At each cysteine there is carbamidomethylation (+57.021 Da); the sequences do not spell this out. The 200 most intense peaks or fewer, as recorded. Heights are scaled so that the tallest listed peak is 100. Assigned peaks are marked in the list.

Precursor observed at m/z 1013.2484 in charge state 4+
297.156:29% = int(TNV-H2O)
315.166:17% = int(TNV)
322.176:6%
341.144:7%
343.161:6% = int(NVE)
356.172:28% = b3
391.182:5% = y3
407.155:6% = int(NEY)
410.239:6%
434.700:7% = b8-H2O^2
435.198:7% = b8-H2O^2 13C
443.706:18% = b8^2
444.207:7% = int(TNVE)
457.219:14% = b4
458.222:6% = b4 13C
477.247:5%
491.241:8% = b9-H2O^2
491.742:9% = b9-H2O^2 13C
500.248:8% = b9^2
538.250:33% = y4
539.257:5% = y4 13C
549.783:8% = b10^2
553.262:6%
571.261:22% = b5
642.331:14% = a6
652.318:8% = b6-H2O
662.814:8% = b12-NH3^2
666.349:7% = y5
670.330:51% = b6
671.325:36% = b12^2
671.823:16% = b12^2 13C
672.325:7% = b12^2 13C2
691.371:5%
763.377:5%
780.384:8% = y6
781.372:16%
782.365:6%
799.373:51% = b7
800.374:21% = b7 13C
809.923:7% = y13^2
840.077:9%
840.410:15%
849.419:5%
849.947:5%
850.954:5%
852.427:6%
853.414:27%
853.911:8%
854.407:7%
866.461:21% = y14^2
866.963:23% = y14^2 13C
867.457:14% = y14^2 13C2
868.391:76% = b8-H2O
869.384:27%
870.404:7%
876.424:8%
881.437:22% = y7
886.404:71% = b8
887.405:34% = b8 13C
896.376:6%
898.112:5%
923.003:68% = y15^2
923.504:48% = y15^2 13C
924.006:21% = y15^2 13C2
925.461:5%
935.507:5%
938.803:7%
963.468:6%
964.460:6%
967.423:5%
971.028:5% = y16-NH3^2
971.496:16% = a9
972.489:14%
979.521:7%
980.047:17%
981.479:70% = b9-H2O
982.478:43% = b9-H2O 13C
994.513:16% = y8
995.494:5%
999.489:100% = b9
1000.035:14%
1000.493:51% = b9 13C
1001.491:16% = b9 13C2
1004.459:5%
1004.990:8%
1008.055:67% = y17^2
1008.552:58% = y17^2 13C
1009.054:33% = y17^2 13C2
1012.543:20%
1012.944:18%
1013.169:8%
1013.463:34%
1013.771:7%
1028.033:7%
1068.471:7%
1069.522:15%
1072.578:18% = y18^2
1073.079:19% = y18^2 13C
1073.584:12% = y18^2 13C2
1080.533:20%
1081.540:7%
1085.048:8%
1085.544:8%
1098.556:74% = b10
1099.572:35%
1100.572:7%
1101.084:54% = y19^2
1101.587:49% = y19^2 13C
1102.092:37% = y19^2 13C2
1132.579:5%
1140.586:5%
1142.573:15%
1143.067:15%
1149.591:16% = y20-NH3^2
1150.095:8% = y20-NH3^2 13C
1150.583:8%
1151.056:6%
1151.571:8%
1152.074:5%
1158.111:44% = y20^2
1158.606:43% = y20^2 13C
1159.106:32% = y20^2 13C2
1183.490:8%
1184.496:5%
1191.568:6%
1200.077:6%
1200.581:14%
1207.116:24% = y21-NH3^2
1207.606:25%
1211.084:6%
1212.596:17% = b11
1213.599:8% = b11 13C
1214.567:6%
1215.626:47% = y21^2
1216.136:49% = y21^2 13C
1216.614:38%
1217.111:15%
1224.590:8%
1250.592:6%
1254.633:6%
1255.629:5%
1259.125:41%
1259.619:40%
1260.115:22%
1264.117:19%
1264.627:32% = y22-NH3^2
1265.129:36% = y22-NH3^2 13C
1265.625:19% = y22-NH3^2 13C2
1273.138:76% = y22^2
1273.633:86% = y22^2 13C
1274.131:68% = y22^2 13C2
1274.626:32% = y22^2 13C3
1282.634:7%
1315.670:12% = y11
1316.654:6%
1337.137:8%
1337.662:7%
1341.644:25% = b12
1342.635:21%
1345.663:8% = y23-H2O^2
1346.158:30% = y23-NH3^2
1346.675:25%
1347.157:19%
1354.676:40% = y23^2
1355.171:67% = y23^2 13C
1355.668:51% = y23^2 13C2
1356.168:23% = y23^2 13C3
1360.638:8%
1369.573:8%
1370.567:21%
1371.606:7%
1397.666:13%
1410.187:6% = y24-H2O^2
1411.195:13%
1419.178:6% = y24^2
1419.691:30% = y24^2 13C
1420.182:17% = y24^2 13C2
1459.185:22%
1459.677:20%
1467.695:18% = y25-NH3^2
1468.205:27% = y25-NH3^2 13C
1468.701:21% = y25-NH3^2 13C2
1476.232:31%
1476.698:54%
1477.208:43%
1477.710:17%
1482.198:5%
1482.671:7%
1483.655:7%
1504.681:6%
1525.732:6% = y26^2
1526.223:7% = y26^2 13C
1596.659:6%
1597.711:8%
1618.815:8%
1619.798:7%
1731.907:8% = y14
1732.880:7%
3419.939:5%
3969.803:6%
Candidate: FAHTNVESLVNEYDDNGEGIILFRPSHLTNKFEDK isolated at M+1
Conf.: 90%
Mods: none
Elemental formula: C180H270N48O59
Theoretical neutral mass: 4047.9603 Da
Intensity explained: 68%
Cleavages seen: 26 of 34
Species: Homo sapiens

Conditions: Origin (species): Homo sapiens. Proteolysis: trypsin. The spectra were recorded with HCD fragmentation.